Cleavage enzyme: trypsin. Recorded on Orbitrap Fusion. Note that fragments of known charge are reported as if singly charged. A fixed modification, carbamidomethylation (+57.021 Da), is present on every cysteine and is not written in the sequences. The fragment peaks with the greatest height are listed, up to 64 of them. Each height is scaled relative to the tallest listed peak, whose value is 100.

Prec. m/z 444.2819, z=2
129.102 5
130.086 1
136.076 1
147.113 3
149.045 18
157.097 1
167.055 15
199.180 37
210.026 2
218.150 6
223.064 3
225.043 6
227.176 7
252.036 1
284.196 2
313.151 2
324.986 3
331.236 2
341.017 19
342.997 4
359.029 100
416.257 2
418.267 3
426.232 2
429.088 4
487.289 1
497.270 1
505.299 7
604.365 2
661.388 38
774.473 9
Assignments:
y1-H2O 129.102
y1-NH3 130.086
y1 147.113
a2 199.180
y2 218.150
b2 227.176
b3 284.196
y3 331.236
y4 418.267
y5-H2O 487.289
y5 505.299
y6 604.365
y7 661.388
y8 774.473
Top candidate: LLGVSSLAK
Estimated confidence: 0.99
Next best: none found
Modifications: none; Molecular formula: C40H74N10O12; Calculated mass: 886.5488 Da; Error: +0.5 ppm; Share of listed intensity explained: 40%; Bonds covered: 8 of 8; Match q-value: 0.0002